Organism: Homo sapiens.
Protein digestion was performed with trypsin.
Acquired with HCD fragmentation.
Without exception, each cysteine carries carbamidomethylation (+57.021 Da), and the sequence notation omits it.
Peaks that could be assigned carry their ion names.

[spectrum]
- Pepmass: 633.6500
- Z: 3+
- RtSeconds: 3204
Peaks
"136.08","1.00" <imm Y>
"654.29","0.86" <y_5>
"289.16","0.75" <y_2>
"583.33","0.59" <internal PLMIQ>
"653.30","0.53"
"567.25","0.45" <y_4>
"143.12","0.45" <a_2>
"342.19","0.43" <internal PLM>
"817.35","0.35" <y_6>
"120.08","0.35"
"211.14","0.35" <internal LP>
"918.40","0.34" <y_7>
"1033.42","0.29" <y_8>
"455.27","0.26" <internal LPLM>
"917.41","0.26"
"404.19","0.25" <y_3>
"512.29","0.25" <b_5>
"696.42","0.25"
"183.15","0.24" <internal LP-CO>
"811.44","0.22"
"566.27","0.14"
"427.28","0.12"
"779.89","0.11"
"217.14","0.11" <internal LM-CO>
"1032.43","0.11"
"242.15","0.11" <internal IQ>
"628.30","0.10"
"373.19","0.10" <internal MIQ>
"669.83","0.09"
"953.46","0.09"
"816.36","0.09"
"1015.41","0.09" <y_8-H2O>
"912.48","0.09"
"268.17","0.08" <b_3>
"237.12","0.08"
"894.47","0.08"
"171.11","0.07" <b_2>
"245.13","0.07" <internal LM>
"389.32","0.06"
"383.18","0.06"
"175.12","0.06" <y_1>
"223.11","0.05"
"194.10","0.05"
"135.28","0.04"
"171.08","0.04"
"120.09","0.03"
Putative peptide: GLPLMIQIDTYSYN(deam)NR, 95%
Modified residues: deamidation on N14 | Formula: C84H131N21O27S | Theoretical neutral mass: 1897.9244 Da | Mass error: +2.0 ppm | Backbone bonds with an ion: 11 of 15 | Taxon: Homo sapiens | Order taken from the database: G1-L2, L4-M5, I6-I8